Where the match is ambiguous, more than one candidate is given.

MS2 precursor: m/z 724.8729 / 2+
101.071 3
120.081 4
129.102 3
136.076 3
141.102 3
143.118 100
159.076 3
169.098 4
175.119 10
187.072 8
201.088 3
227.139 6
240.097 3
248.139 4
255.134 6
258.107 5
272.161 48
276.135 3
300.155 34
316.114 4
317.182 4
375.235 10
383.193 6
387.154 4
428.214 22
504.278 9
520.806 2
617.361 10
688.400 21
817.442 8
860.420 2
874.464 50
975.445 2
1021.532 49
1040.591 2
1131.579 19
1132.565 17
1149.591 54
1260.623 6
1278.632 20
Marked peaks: 175.119: y1+, 375.235: y3+, 504.278: y4+, 617.361: y5+, 688.400: y6+, 817.442: y7+, 874.464: y8+, 1021.532: y9+, 1149.591: y10+, 1278.632: y11+, 300.155: b2+, 428.214: b3+, 1131.579: y10-H2O+, 1132.565: y10-NH3+, 1260.623: y11-H2O+, 143.118: a1+, 272.161: a2+, 159.076: int. GE-CO, 187.072: int. GE, 201.088: int. EA, 240.097: int. EQ-H2O, 248.139: int. QF-CO, 258.107: int. EQ, 276.135: int. QF, 101.071: immonium Q, 120.081: immonium F
Best candidate: [+57.0215]-LEQFGEALESIR
Match probability: 75%
Alternatives: none close
Neutral mass: 1447.731 Da

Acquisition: Source organism: Verticillium dahliae JR2. Sample conditions: strain: JR2; material: mycelium; medium: simulated xylem medium; time: 2 days; extract: GFP pull-down eluate. Digest: trypsin. The measurements were made on Q Exactive HF. Fragment peaks have been charge-reduced to 1+ wherever their charge could be determined.